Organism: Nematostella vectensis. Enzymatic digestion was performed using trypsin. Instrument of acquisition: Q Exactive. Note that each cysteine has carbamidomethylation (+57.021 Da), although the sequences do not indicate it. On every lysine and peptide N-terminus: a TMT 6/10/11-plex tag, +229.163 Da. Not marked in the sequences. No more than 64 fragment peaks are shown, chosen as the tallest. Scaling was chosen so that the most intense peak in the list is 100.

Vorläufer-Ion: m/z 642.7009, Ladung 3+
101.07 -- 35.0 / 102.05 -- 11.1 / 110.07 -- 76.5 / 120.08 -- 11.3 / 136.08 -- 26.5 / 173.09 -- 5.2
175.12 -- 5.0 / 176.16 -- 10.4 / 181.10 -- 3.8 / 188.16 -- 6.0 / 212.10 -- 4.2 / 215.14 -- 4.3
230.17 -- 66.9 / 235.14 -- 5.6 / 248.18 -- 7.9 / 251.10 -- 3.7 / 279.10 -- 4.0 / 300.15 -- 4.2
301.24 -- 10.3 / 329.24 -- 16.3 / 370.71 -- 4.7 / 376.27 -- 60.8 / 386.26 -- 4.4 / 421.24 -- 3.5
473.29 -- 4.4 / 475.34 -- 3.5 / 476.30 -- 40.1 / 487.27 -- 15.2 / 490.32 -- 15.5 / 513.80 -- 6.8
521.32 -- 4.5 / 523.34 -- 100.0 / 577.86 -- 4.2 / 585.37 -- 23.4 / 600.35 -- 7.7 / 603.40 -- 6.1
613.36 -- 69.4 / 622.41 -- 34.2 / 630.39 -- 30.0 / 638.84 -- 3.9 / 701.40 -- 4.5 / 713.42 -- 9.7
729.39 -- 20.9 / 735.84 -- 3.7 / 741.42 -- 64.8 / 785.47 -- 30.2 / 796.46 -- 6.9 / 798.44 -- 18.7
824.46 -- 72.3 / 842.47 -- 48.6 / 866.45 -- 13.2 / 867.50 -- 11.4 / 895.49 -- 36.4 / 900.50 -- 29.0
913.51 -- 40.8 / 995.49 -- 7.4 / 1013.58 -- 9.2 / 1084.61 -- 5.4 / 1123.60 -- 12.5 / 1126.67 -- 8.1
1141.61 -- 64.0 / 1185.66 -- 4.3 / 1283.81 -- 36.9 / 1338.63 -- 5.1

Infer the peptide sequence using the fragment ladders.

The precursor at m/z 642.7009 with charge 3+ has a neutral mass of 1925.081 Da.

Reading from the C-terminal end, the y series starts at water plus a proton (19.018):
y1 376.27: +357.25 = K(+229.16)
y2 523.34: +147.07 = F
y3 622.41: +99.07 = V
y4 785.47: +163.06 = Y
y5 900.50: +115.03 = D
y6 1013.58: +113.08 = L/I
y7 1084.61: +71.03 = A
y8 1185.66: +101.05 = T
The gap from the last y ion to the whole peptide (MH+) is 740.43, which corresponds to a stretch that the mass alone does not identify

From the N-terminus, the b series, with one proton (1.007) as its origin:
b1 329.24: +328.23 = V with the terminal +229.16
b2 476.30: +147.06 = F
b3 613.36: +137.06 = H
b4 741.42: +128.06 = Q
b5 842.47: +101.05 = T
b6 913.51: +71.04 = A
b8 1141.61: +228.10 = a gap that may be D + L/I, or E + V, or M + P, or N + N (this step gives no order)

The peptide assignment is VFHQTALDYVFK, for which the calculated mass is 1925.082 Da. These steps cannot tell L from I.

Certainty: 99%
Fragment annotation:
ion	m/z
imm(Q)	101.07
imm(H)	110.07
imm(F)	120.08
imm(Y)	136.08
TA internal	173.09
cleaved tag	230.17
DY-CO internal	251.10
DY internal	279.10
ALD internal	300.15
a1	301.24
b1	329.24
y1	376.27
b2	476.30
b7++	513.80
y2	523.34
a3	585.37
b3	613.36
y3	622.41
a4	713.42
b4	741.42
y4	785.47
b5-H2O	824.46
b5	842.47
b6-H2O	895.49
y5	900.50
b6	913.51
y6	1013.58
y7	1084.61
b8-H2O	1123.60
b8	1141.61
y8	1185.66